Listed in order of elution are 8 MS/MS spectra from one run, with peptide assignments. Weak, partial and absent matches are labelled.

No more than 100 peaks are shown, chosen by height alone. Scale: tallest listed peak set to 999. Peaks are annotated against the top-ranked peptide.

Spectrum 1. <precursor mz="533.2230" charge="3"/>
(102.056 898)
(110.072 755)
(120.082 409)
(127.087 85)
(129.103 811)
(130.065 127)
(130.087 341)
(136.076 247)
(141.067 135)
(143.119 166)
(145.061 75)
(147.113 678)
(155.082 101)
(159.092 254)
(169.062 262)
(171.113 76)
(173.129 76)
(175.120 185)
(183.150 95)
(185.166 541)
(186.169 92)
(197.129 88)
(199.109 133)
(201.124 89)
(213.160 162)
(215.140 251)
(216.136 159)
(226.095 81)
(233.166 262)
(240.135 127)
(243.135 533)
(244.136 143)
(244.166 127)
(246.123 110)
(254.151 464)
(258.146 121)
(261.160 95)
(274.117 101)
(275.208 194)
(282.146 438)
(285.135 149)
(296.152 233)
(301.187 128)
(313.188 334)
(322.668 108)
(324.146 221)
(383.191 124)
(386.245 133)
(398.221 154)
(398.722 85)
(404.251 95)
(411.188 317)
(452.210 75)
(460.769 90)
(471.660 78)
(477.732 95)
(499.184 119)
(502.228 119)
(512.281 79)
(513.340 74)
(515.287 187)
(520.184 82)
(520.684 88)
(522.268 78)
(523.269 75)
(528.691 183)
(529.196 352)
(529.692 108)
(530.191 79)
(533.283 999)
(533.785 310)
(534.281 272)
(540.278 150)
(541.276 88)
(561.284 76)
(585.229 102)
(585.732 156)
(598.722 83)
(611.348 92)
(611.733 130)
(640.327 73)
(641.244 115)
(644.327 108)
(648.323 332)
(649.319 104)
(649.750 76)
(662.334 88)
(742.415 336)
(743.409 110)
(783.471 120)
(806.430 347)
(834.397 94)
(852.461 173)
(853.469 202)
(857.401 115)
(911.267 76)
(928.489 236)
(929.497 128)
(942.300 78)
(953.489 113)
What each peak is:
* 147.11 = y1
* 275.21 = y2
* 404.25 = y3
* 662.33 = y5
* 528.69 = y8++
* 585.23 = y9++
* 649.75 = y10++
* 129.10 = y1-H2O
* 130.09 = y1-NH3
* 386.25 = y3-H2O
* 515.29 = y4-H2O
* 258.15 = y4-H2O++
* 644.33 = y5-H2O
* 322.67 = y5-H2O++
* 942.30 = y7-NH3
* 520.18 = y8-NH3++
* 641.24 = y10-NH3++
* 169.06 = b2-H2O
* 282.15 = b3-H2O
* 411.19 = b4-H2O
* 102.06 = a1
* 520.68 = y8-NH3++ 13C
Likeliest peptide: EGLELPEDEEEKK, carrying an iron(III) ion in place of three protons (+52.911 Da) at an undetermined site (fairly high)

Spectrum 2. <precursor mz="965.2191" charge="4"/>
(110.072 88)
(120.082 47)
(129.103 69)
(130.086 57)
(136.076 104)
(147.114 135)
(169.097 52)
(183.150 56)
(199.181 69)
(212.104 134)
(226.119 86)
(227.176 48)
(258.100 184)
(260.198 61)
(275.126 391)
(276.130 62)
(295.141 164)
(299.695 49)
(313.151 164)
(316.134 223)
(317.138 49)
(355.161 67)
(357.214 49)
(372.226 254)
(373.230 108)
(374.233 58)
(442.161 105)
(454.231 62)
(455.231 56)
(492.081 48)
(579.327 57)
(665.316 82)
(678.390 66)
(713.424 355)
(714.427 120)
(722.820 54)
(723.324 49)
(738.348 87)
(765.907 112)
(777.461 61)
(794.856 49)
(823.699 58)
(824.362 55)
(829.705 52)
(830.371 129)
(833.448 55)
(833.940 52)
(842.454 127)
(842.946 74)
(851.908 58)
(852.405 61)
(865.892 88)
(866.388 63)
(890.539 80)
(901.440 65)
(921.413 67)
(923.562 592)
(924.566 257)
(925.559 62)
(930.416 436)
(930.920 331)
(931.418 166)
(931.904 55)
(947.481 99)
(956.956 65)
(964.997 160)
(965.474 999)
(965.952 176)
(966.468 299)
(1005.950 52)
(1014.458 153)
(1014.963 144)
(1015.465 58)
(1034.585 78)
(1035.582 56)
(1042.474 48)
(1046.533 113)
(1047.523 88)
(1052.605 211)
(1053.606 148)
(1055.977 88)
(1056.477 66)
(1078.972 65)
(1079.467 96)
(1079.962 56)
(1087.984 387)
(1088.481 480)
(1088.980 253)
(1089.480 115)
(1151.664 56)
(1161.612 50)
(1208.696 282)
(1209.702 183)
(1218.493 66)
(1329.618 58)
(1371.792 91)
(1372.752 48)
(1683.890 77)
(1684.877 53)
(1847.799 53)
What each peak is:
* 147.11 = y1
* 260.20 = y2
* 713.42 = y6
* 357.21 = y6++
* 923.56 = y8
* 1052.61 = y9
* 1151.66 = y10
* 1208.70 = y11
* 1683.89 = y15
* 842.45 = y15++
* 275.13 = b2
* 1329.62 = b12
* 665.32 = b12++
* 722.82 = b13++
* 794.86 = b15++
* 830.37 = b16++
* 865.89 = b17++
* 930.42 = b18++
* 1014.46 = b20++
* 1087.98 = b21++
* 829.71 = b24+++
* 129.10 = y1-H2O
* 130.09 = y1-NH3
* 1034.59 = y9-H2O
* 833.45 = y15-H2O++
* 921.41 = b18-H2O++
* 1078.97 = b21-H2O++
* 1079.47 = b21-NH3++
* 169.10 = internal PA
* 212.10 = internal PN
* 226.12 = internal PQ
* 295.14 = internal PNT-H2O
* 313.15 = internal PNT
* 316.13 = internal PAM[Oxidation]
* 355.16 = internal PQE
* 454.23 = internal PQEV
* 110.07 = imm. H
* 136.08 = imm. Y
* 276.13 = b2 13C
* 317.14 = internal PAM[Oxidation] 13C
* 714.43 = y6 13C
* 723.32 = b13++ 13C
* 866.39 = b17++ 13C
* 924.57 = y8 13C
* 930.92 = b18++ 13C
* 931.42 = b18++ 13C2
* 1014.96 = b20++ 13C
* 1015.47 = b20++ 13C2
* 1035.58 = y9-H2O 13C
* 1053.61 = y9 13C
* 1079.96 = b21-NH3++ 13C
* 1088.48 = b21++ 13C
* 1088.98 = b21++ 13C2
* 1089.48 = b21++ 13C3
* 1209.70 = y11 13C
Likeliest peptide: HHPSNKEEEGLAN[Deamidated]GSAAEPAM[Oxidation]PNTYGVEPLPQEVLK (high)

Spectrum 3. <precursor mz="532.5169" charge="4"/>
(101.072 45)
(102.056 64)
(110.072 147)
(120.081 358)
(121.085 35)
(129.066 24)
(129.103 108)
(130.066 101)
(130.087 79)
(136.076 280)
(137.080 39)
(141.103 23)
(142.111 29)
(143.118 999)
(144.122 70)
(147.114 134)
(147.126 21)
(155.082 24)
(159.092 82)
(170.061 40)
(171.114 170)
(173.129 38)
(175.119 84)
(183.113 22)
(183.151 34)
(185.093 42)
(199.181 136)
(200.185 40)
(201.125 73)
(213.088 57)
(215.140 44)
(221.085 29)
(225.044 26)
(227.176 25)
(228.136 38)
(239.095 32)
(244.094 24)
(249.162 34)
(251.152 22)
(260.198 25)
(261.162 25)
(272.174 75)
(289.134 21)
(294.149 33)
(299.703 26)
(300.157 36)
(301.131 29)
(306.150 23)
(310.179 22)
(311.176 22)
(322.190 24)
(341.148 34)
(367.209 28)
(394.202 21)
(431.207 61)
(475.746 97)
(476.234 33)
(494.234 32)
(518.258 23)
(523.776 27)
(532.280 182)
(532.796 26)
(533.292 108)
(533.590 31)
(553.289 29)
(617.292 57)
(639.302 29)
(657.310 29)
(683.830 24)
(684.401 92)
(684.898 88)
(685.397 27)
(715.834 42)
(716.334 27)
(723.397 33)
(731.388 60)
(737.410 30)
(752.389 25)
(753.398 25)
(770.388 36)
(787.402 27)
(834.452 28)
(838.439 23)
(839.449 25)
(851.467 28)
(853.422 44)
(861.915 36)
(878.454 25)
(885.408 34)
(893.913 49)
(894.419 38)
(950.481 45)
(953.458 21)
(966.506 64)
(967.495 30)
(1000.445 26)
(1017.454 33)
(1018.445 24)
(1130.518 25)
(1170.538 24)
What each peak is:
* 147.11 = y1
* 294.15 = y2
* 431.21 = y3
* 617.29 = y4
* 787.40 = y6
* 394.20 = y6++
* 1017.45 = y8
* 1130.52 = y9
* 715.83 = y11++
* 893.91 = y14++
* 518.26 = y17++++
* 171.11 = b2
* 228.14 = b3
* 834.45 = b8
* 129.10 = y1-H2O
* 130.09 = y1-NH3
* 367.21 = y3-CH4SO
* 553.29 = y4-CH4SO
* 723.40 = y6-CH4SO
* 885.41 = y7-NH3
* 953.46 = y8-CH4SO
* 683.83 = y11-CH4SO++
* 861.92 = y14-CH4SO++
* 143.12 = a2
* 244.09 = internal EN
* 251.15 = internal IH
* 300.16 = internal GIE
* 301.13 = internal HY
* 102.06 = imm. E
* 110.07 = imm. H
* 136.08 = imm. Y
* 159.09 = imm. W
* 137.08 = imm. Y 13C
* 144.12 = a2 13C
* 716.33 = y11++ 13C
* 894.42 = y14++ 13C
Likeliest peptide: GIGIENIHYLN[Deamidated]DGLWHM[Oxidation]K (high)

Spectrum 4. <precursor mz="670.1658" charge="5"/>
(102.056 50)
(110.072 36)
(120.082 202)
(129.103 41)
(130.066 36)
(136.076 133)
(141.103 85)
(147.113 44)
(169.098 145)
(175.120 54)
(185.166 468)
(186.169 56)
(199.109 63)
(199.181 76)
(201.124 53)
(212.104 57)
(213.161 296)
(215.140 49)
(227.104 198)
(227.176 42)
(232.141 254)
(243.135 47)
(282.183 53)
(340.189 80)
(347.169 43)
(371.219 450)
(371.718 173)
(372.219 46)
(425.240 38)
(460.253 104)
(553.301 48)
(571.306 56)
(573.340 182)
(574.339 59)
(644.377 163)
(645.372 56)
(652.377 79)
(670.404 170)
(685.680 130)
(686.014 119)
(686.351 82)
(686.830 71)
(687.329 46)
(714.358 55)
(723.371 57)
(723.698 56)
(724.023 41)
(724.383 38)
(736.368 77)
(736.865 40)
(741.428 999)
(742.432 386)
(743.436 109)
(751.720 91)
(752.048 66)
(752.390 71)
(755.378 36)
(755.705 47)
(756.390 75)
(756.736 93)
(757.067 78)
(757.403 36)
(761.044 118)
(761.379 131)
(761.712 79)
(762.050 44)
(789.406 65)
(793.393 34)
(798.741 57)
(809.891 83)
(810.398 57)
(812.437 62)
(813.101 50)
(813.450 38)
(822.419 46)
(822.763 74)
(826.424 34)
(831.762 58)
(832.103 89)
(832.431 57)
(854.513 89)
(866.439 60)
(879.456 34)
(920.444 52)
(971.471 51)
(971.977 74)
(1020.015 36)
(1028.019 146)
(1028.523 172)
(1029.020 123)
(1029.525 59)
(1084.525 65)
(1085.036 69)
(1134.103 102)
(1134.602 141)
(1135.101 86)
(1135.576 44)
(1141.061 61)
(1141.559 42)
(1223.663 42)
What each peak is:
* 175.12 = y1
* 232.14 = y2
* 347.17 = y3
* 460.25 = y4
* 573.34 = y5
* 644.38 = y6
* 741.43 = y7
* 371.22 = y7++
* 854.51 = y8
* 213.16 = b2
* 425.24 = b8++
* 1223.66 = b11
* 1134.10 = b20++
* 756.39 = b20+++
* 831.76 = b22+++
* 185.17 = a2
* 141.10 = internal AP-CO
* 169.10 = internal AP
* 199.11 = internal PE-CO
* 199.18 = internal LL-CO
* 201.12 = internal LS
* 212.10 = internal PN
* 215.14 = internal LE-CO
* 227.10 = internal PE
* 227.18 = internal LL
* 243.14 = internal LE
* 282.18 = internal IPA
* 340.19 = internal PEI
* 102.06 = imm. E
* 110.07 = imm. H
* 120.08 = imm. F
* 186.17 = a2 13C
* 371.72 = y7++ 13C
* 372.22 = y7++ 13C2
* 574.34 = y5 13C
* 742.43 = y7 13C
* 743.44 = y7 13C2
* 832.10 = b22+++ 13C
* 832.43 = b22+++ 13C2
* 1134.60 = b20++ 13C
* 1135.10 = b20++ 13C2
Likeliest peptide: VLLSLEHGLW[Trp->Kynurenin]APNLHFHSPNPEIPALLDGR (very low)

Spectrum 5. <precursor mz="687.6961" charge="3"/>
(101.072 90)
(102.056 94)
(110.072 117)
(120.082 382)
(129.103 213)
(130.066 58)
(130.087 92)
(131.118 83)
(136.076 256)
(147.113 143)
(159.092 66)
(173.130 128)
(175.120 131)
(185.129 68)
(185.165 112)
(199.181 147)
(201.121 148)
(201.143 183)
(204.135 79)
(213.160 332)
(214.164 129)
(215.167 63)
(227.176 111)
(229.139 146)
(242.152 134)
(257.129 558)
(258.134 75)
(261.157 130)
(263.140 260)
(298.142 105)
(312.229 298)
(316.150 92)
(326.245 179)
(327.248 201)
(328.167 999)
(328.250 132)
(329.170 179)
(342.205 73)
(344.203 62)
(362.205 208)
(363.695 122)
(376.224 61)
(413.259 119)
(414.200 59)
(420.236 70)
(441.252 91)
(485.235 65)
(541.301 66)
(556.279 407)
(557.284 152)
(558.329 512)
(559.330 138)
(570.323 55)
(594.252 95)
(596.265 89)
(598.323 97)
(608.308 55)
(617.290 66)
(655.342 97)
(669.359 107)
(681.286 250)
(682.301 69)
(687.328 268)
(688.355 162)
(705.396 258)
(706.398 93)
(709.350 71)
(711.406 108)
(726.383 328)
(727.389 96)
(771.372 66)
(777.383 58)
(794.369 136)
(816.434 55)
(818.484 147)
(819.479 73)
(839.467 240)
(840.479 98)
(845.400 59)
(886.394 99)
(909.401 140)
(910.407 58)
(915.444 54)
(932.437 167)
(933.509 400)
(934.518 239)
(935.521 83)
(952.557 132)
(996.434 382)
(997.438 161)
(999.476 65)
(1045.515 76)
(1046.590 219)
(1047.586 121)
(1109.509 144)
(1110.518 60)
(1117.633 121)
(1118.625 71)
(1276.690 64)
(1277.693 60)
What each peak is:
* 147.11 = y1
* 204.14 = y2
* 594.25 = y5
* 681.29 = y6
* 794.37 = y7
* 909.40 = y8
* 996.43 = y9
* 1109.51 = y10
* 242.15 = b2
* 414.20 = b4
* 655.34 = b6
* 726.38 = b7
* 839.47 = b8
* 952.56 = b9
* 129.10 = y1-H2O
* 130.09 = y1-NH3
* 316.15 = y3-NH3
* 617.29 = y6-CH4SO
* 845.40 = y8-CH4SO
* 932.44 = y9-CH4SO
* 1045.52 = y10-CH4SO
* 709.35 = b7-NH3
* 101.07 = imm. Q
* 102.06 = imm. E
* 727.39 = b7 13C
* 910.41 = y8 13C
* 997.44 = y9 13C
* 1110.52 = y10 13C
Likeliest peptide: LQN[Deamidated]GLQALLISDLSNM[Oxidation]EGK (fairly high)

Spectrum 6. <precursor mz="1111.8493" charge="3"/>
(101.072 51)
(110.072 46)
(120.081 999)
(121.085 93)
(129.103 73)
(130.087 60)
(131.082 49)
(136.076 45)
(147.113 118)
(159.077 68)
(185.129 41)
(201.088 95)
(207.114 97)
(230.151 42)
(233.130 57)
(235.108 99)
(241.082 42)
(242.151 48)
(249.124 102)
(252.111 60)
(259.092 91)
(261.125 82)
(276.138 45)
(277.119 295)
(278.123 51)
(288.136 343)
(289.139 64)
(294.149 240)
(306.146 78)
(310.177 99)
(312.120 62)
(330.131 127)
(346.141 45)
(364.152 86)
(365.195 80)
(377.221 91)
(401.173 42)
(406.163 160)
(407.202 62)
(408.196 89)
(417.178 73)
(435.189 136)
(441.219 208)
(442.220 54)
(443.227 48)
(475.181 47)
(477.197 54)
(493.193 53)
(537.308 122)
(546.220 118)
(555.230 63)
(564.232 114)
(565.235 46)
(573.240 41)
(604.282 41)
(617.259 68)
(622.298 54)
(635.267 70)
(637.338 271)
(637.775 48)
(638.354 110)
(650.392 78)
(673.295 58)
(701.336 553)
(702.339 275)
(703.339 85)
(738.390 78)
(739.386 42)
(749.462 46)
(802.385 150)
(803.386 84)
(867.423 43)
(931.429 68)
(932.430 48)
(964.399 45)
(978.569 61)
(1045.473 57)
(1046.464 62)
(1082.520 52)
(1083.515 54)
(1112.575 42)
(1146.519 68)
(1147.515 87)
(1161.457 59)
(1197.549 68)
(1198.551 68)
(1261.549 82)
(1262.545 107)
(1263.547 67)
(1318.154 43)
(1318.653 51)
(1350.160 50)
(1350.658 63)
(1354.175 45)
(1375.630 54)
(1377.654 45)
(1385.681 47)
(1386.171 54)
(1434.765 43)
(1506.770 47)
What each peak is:
* 147.11 = y1
* 294.15 = y2
* 441.22 = y3
* 604.28 = y4
* 701.34 = y5
* 802.39 = y6
* 931.43 = y7
* 1045.47 = y8
* 1146.52 = y9
* 1261.55 = y10
* 159.08 = b2
* 306.15 = b3
* 435.19 = b4
* 564.23 = b5
* 635.27 = b6
* 964.40 = b9
* 129.10 = y1-H2O
* 130.09 = y1-NH3
* 230.15 = y2-CH4SO
* 276.14 = y2-H2O
* 277.12 = y2-NH3
* 377.22 = y3-CH4SO
* 637.34 = y5-CH4SO
* 738.39 = y6-CH4SO
* 867.42 = y7-CH4SO
* 1082.52 = y9-CH4SO
* 1197.55 = y10-CH4SO
* 288.14 = b3-H2O
* 417.18 = b4-H2O
* 546.22 = b5-H2O
* 617.26 = b6-H2O
* 131.08 = a2
* 201.09 = internal EA
* 207.11 = internal SF-CO
* 233.13 = internal PY-CO
* 235.11 = internal SF
* 241.08 = internal EE-H2O
* 242.15 = internal QL
* 259.09 = internal EE
* 261.13 = internal PY
* 312.12 = internal EEA-H2O
* 330.13 = internal EEA
* 346.14 = internal SFE-H2O
* 364.15 = internal SFE
* 406.16 = internal FEE
* 408.20 = internal PYF
* 443.23 = internal SNQL
* 477.20 = internal FEEA
* 493.19 = internal SFEE
* 555.23 = internal PYFM[Oxidation]
* 101.07 = imm. Q
* 110.07 = imm. H
* 120.08 = imm. F
* 136.08 = imm. Y
* 121.09 = imm. F 13C
* 278.12 = y2-NH3 13C
* 289.14 = b3-H2O 13C
* 442.22 = y3 13C
* 565.24 = b5 13C
* 702.34 = y5 13C
* 703.34 = y5 13C2
* 803.39 = y6 13C
* 932.43 = y7 13C
* 1083.52 = y9-CH4SO 13C
* 1147.52 = y9 13C
* 1198.55 = y10-CH4SO 13C
* 1262.55 = y10 13C
* 1263.55 = y10 13C2
Likeliest peptide: ASFEEASNQLIN[Deamidated]HIEQFLDTNETPYFM[Oxidation]K (low); alternatively ASFEEASNQLINHIEQ[Deamidated]FLDTNETPYFM[Oxidation]K (very low); alternatively ASFEEASNQLINHIEQFLDTN[Deamidated]ETPYFM[Oxidation]K (very low)

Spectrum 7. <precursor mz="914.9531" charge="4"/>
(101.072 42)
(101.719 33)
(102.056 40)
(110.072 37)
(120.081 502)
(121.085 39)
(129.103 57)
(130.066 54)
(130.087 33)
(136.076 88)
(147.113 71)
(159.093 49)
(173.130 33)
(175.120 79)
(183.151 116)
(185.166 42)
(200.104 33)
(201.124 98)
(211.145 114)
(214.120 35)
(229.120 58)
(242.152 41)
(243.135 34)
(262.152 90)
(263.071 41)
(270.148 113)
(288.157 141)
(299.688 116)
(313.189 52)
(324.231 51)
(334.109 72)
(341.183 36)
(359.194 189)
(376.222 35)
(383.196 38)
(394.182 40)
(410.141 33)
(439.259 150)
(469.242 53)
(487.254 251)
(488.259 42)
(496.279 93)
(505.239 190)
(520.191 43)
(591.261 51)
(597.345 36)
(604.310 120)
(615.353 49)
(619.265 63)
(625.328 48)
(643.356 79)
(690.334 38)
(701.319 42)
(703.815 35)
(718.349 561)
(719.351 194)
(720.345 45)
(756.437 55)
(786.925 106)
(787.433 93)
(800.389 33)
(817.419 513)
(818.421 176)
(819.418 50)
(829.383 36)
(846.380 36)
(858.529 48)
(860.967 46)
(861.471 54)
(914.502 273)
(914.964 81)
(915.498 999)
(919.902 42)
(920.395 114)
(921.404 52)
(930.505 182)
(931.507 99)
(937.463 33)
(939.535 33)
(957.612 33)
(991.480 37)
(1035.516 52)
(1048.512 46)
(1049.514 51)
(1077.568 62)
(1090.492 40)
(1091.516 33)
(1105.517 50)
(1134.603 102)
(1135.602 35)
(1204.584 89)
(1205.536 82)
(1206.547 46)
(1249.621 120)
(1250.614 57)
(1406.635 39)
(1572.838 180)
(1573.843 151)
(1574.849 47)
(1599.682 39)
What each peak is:
* 175.12 = y1
* 262.15 = y2
* 505.24 = y4
* 604.31 = y5
* 718.35 = y6
* 817.42 = y7
* 930.51 = y8
* 1077.57 = y9
* 1134.60 = y10
* 1249.62 = y11
* 1572.84 = y14
* 786.93 = y14++
* 288.16 = b3
* 359.19 = b4
* 487.25 = b5
* 1105.52 = b10
* 1204.58 = b11
* 1406.64 = b13
* 701.32 = y6-NH3
* 800.39 = y7-NH3
* 270.15 = b3-H2O
* 341.18 = b4-H2O
* 469.24 = b5-H2O
* 173.13 = internal SL-CO
* 183.15 = internal PL-CO
* 200.10 = internal AQ
* 201.12 = internal SL
* 211.15 = internal PL
* 214.12 = internal VN
* 229.12 = internal LD
* 263.07 = internal DM[Oxidation]
* 313.19 = internal LAQ
* 324.23 = internal PLL
* 334.11 = internal ADM[Oxidation]
* 394.18 = internal M[Oxidation]FV
* 410.14 = internal DM[Oxidation]F
* 439.26 = internal PLLD
* 496.28 = internal PLLDG
* 520.19 = internal PQMM[Dioxidation]
* 619.27 = internal PQMM[Dioxidation]V
* 101.07 = imm. Q
* 102.06 = imm. E
* 120.08 = imm. F
* 121.09 = imm. F 13C
* 488.26 = b5 13C
* 719.35 = y6 13C
* 787.43 = y14++ 13C
* 818.42 = y7 13C
* 819.42 = y7 13C2
* 931.51 = y8 13C
* 1135.60 = y10 13C
* 1250.61 = y11 13C
* 1573.84 = y14 13C
* 1574.85 = y14 13C2
Likeliest peptide: SSLAQPQMM[Dioxidation]VVSDVADM[Oxidation]FVPLLDGFLVNVNESR (low); alternatively SSLAQPQM[Dioxidation]MVVSDVADM[Oxidation]FVPLLDGFLVNVNESR (very low)

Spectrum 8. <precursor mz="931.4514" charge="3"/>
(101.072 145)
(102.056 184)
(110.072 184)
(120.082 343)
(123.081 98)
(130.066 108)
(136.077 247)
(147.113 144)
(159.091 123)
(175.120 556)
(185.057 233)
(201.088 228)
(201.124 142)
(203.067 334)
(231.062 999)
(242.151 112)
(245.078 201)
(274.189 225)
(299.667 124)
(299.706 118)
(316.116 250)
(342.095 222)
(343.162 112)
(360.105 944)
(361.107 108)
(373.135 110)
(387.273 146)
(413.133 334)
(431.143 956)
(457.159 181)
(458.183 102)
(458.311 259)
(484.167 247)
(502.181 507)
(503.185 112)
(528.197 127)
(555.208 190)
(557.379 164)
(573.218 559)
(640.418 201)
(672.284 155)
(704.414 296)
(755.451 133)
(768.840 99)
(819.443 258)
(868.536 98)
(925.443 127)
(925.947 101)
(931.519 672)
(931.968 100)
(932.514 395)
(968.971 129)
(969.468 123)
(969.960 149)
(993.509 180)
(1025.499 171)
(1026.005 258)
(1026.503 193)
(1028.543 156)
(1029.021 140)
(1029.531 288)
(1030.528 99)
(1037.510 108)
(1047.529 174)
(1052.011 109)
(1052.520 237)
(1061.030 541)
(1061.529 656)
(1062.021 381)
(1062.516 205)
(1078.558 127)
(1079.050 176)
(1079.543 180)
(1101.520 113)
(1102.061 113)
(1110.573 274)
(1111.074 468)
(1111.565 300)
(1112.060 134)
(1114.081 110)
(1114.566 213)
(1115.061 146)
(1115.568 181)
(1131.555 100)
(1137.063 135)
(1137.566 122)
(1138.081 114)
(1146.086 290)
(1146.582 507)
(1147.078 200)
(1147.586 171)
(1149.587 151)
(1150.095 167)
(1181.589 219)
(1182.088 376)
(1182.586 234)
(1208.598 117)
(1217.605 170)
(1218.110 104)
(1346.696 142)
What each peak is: -
Likeliest peptide: no peptide assigned

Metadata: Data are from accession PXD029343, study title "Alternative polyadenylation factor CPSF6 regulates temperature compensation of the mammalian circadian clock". The sample derives from Homo sapiens. Recorded for this sample: strain: U-2 OS; material: cells. The proteins were cleaved with trypsin. MS/MS on Q Exactive HF, fragmentation by HCD.